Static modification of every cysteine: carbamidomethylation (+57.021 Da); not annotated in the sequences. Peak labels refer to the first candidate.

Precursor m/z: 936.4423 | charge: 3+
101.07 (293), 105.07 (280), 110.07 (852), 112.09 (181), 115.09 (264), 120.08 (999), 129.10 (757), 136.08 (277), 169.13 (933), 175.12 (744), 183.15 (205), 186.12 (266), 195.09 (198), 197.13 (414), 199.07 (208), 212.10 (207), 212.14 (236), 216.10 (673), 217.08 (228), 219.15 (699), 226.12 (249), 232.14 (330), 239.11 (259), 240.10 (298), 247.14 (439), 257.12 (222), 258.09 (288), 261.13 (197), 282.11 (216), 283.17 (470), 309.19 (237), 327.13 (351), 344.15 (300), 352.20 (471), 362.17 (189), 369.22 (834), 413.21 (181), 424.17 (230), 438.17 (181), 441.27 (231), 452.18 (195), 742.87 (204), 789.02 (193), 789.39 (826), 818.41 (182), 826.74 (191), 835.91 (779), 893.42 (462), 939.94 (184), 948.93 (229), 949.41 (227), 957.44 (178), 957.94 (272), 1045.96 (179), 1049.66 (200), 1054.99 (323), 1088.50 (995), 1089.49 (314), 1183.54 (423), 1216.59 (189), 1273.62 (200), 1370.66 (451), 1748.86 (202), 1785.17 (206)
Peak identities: 120.08 = imm(F), 110.07 = imm(H), 369.22 = y3, 835.91 = y14 2+, 175.12 = y1, 219.15 = a2, 352.20 = y3-NH3, 893.42 = y15 2+, 247.14 = b2, 101.07 = imm(Q), 957.94 = y16 2+ isotope, 441.27 = y8 2+, 948.93 = y16-NH3 2+, 742.87 = y13 2+, 112.09 = imm(R-NH3), 438.17 = int GHQD, 957.44 = y16 2+
Putative IDs:
1. FVPVPCGHQDWSEEEEGRTVVPPR (90%)
Mods: only the fixed ones
Molecular formula: C123H183N35O39S
Monoisotopic mass: 2806.3133 Da
Mass error: -2.9 ppm
Intensity explained: 35%
Precursor neutral mass: 2806.305 Da
Stretches of unproven order: F1-V2, P3-H8, S12-E16, G17-V21

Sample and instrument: Sample details: run type: standard. The experiment used HCD for fragmentation. Origin: chemical peptide synthesis.